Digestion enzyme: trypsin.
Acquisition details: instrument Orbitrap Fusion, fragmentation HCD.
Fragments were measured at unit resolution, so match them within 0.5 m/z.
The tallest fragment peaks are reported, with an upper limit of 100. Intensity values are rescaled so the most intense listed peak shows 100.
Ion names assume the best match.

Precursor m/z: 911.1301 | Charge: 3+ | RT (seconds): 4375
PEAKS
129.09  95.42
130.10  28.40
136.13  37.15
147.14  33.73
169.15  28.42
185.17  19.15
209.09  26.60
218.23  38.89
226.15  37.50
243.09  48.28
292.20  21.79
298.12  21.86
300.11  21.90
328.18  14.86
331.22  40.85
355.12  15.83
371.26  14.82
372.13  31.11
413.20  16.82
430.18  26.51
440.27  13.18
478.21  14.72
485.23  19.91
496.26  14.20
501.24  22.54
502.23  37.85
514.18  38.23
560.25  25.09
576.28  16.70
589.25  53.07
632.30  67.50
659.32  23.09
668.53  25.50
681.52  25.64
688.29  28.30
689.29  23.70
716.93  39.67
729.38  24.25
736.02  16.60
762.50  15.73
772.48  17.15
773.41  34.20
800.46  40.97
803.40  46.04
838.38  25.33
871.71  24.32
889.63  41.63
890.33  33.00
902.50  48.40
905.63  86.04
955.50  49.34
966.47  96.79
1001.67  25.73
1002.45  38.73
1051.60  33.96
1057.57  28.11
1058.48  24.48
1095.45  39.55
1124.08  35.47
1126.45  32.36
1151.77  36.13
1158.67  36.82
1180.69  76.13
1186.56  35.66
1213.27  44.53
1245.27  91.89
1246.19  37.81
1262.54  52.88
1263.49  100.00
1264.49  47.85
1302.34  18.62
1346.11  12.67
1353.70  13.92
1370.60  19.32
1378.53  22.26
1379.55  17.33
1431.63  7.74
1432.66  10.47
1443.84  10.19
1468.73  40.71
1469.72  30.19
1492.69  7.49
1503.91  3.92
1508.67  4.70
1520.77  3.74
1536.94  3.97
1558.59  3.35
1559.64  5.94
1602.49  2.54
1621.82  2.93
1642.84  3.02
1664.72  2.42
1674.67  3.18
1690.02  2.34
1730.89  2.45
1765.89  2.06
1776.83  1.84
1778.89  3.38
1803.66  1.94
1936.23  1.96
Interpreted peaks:
mz,ion
147.14,y1
218.23,y2
331.22,y3
430.18,y4
501.24,y5
729.38,y7
800.46,y8
1057.57,y10
1186.56,y11
1370.60,y13
1124.08,y20²⁺
1180.69,y21²⁺
1245.27,y22²⁺
243.09,b2
372.13,b3
485.23,b4
1262.54,b10
681.52,b11²⁺
1432.66,b12
716.93,b12²⁺
478.21,b12³⁺
773.41,b13²⁺
1674.67,b14
838.38,b14²⁺
902.50,b15²⁺
966.47,b16²⁺
1002.45,b17²⁺
668.53,b17³⁺
1051.60,b18²⁺
1151.77,b20²⁺
129.09,y1-H2O
413.20,y4-NH3
1353.70,y13-NH3
355.12,b3-NH3
Leading candidate: NKELMDNM[Oxidation]RNVALEEQAVEAVLAK
ID confidence: 0.75
Also possible: NKELM[Oxidation]DNMRNVALEEQAVEAVLAK 0.25
The site of the modification is ambiguous.